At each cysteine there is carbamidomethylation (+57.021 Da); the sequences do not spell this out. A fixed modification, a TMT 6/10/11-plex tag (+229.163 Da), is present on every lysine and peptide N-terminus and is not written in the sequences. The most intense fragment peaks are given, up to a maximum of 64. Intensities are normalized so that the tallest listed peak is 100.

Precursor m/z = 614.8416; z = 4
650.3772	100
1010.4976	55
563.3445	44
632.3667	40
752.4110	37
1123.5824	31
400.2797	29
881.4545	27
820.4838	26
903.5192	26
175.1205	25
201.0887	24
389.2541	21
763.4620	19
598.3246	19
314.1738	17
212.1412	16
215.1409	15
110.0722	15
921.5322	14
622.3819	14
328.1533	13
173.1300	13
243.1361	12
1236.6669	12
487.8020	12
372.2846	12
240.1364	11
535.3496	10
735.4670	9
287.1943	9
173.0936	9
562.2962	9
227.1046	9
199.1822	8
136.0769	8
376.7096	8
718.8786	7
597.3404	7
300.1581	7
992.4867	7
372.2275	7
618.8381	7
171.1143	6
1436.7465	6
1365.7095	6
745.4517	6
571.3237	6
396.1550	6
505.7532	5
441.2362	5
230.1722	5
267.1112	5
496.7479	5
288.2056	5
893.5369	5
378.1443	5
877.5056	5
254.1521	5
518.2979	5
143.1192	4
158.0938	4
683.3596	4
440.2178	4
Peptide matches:
- GLYSIGTVAELIEEHPETLR (99%)
Elemental formula: C107[13C]4H179N26[15N]O35; Bonds covered: 18 of 19; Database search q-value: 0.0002; Protein's organism: Desulfitobacterium hafniense; Precursor neutral mass: 2455.337 Da; Stretches of unproven order: H15-P16
Peaks accounted for: 175.1205 y1, 288.2056 y2, 389.2541 y3, 518.2979 y4, 752.4110 y6, 376.7096 y6 2+, 881.4545 y7, 441.2362 y7 2+, 1010.4976 y8, 505.7532 y8 2+, 1123.5824 y9, 562.2962 y9 2+, 1236.6669 y10, 618.8381 y10 2+, 1365.7095 y11, 683.3596 y11 2+, 1436.7465 y12, 718.8786 y12 2+, 287.1943 b1, 400.2797 b2, 563.3445 b3, 650.3772 b4, 763.4620 b5, 820.4838 b6, 921.5322 b7, 158.0938 y1-NH3, 372.2275 y3-NH3, 597.3404 y5-H2O, 598.3246 y5-NH3, 992.4867 y8-H2O, 496.7479 y8-H2O 2+, 632.3667 b4-H2O, 745.4517 b5-H2O, 903.5192 b7-H2O, 372.2846 a2, 535.3496 a3, 622.3819 a4, 735.4670 a5, 893.5369 a7, 143.1192 int. IG-CO, 171.1143 int. IG, 173.0936 int. AE-CO, 201.0887 int. AE, 215.1409 int. TL, 227.1046 int. PE, 243.1361 int. EL, 267.1112 int. EH, 300.1581 int. VAE, 314.1738 int. AEL, 328.1533 int. PET, 378.1443 int. EEH-H2O, 396.1550 int. EEH, 110.0722 immonium H, 136.0769 immonium Y, 230.1722 whole tag

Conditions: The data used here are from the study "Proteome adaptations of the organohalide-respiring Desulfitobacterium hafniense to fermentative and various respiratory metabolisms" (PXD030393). The sample comes from Desulfitobacterium hafniense DCB-2. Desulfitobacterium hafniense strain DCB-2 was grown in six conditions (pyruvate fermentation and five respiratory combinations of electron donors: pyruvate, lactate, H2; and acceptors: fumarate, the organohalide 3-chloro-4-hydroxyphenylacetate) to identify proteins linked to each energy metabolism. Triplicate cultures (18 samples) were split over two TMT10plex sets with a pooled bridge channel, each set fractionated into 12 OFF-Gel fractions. Experimental condition: strain: DCB-2; material: cells; extract: OFF-Gel peptide fraction; fraction: 02. Protease used: trypsin. Peptides were fragmented with HCD and the spectra were recorded on Orbitrap Fusion Lumos.